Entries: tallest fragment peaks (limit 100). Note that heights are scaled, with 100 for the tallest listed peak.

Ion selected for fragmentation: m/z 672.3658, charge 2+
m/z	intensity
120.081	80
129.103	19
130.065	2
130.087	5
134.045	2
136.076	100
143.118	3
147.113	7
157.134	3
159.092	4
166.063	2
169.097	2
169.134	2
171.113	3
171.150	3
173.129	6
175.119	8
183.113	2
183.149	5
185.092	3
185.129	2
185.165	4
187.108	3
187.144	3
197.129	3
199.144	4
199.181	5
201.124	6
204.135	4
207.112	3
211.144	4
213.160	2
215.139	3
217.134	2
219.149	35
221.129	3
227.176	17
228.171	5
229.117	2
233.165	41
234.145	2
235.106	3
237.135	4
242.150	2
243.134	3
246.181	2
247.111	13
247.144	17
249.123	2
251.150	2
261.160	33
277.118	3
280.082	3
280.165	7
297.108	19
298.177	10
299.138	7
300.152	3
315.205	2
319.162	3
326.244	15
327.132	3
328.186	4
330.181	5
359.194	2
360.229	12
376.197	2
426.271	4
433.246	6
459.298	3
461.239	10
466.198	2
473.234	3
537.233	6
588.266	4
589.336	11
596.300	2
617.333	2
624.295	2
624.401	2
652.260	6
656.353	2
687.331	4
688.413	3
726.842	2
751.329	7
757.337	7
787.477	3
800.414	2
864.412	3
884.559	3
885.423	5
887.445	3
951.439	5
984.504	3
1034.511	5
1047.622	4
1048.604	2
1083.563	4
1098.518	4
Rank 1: LFVVKPSLYYD [0.99]
Modifications: none
Chemical formula: C67H98N12O17
Bonds covered: 7 of 10
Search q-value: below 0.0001
From protein: NADH dehydrogenase [ubiquinone] 1 beta subcomplex subunit 5, mitochondrial (Ndufb5, Q9CQH3)
Position in protein: 54-64
Organism: Mus musculus
Measured neutral mass: 1342.717 Da
Termini: one end was not made by the enzyme
Residues whose order the peaks leave open: L1-F2, P6-L8
Peaks accounted for: 120.081 is Imm-F, 134.045 is y1, 136.076 is Imm-Y, 171.150 is int VV-28, 173.129 is int SL-28, 183.113 is int SL-18, 185.092 is int PS, 199.144 is int VV, 201.124 is int SL, 219.149 is int FV-28, 228.171 is int VK, 233.165 is a2, 247.144 is int FV, 261.160 is b2, 280.165 is int PSL-18, 297.108 is y2, 298.177 is int PSL, 299.138 is int YY-28, 327.132 is int YY, 360.229 is b3, 426.271 is int KPSL, 459.298 is b4, 461.239 is int PSLY, 757.337 is y6, 884.559 is b8, 984.504 is y8, 1047.622 is b9, 1083.563 is y9

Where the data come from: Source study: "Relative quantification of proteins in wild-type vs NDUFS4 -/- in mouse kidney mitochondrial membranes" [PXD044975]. Sample species: Mus musculus. Conditions of this sample: material: kidney mitochondrial membranes; genotype: wild type; health: healthy; time: age 4-5 weeks. Cleavage enzyme: trypsin. Instrument: Q Exactive HF, HCD.